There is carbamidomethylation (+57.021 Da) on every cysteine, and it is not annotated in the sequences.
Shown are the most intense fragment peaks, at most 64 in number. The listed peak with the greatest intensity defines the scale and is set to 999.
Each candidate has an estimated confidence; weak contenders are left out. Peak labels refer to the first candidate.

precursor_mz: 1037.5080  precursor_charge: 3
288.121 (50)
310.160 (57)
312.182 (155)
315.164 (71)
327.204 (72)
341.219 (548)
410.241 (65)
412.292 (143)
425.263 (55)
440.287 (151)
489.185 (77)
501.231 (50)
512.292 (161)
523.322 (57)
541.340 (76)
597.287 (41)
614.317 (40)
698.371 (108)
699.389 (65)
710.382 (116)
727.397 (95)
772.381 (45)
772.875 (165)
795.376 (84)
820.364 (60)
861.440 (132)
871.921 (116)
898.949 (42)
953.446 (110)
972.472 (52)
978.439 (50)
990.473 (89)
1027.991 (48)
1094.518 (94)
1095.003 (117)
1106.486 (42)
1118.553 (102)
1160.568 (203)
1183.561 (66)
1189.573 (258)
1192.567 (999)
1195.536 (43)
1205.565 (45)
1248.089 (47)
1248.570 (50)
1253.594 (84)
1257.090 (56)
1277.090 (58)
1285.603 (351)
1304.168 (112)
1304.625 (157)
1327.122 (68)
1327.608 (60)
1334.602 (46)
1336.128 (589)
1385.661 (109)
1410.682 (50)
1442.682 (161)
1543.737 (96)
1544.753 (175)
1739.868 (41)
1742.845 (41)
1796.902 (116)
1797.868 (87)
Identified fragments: 312.182 y2+ | 425.263 y3+ | 512.292 y4+ | 698.371 y5+ | 861.440 y6+ | 990.473 y7+ | 1118.553 y8+ | 1189.573 y9+ | 1543.737 y10+ | 772.381 y10++ | 1739.868 y12+ | 1796.902 y13+ | 898.949 y13++ | 972.472 y14++ | 1094.518 y16++ | 1192.567 y18++ | 1257.090 y19++ | 1285.603 y20++ | 1336.128 y21++ | 1385.661 y22++ | 1442.682 y23++ | 341.219 b3+ | 440.287 b4+ | 541.340 b5+ | 727.397 b7+ | 1027.991 y15-H2O++ | 1160.568 y18-CH4SO++ | 1183.561 y18-H2O++ | 1248.089 y19-H2O++ | 1248.570 y19-NH3++ | 1253.594 y20-CH4SO++ | 1277.090 y20-NH3++ | 1327.122 y21-H2O++ | 1327.608 y21-NH3++ | 1410.682 y23-CH4SO++ | 523.322 b5-H2O+ | 710.382 b7-NH3+ | 1334.602 b22-H2O++ | 412.292 a4+ | 288.121 int(TGE) | 327.204 int(LNV) | 1544.753 y10+ iso1
Rank 1: ILNVTGEPVDEM[+15.9949]GPVK[+226.0776]AQEYWSIHR
Assignment confidence: 90%
Molecular formula: C138H212N36O42S2 | Calculated monoisotopic mass: 3109.5001 Da | Error: +0.7 ppm | Share of listed intensity explained: 78% | Bonds covered: 19 of 24 | From protein: ATP synthase subunit beta (atpD, Q1CX36) | Location: 98-122 | Precursor neutral mass: 3109.502 Da

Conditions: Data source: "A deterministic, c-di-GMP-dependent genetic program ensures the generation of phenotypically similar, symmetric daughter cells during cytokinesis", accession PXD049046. The sample is from Myxococcus xanthus. Digestion protease: trypsin. Note that the data were acquired on Orbitrap Exploris 480 with HCD fragmentation.